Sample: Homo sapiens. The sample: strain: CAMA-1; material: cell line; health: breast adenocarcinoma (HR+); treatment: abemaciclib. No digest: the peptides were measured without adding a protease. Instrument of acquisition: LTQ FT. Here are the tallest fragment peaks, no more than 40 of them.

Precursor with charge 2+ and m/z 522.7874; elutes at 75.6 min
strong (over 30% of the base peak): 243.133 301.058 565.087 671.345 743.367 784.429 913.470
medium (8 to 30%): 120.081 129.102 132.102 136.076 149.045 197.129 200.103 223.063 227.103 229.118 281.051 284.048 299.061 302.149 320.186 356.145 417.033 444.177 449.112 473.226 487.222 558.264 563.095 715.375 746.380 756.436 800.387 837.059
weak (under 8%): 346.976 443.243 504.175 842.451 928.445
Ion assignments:
132.10  y1
200.10  b2
243.13  y2-H2O
487.22  internal QRSD
558.26  b5
671.35  b6
756.44  a7
784.43  b7
913.47  b8
Plausible peptides:
* AQRSDLLEL: 99%
Mods: none; Chemical formula: C44H77N13O16; Theoretical neutral mass: 1043.5611 Da; Mass error: -0.8 ppm; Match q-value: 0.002; Precursor neutral mass: 1043.560 Da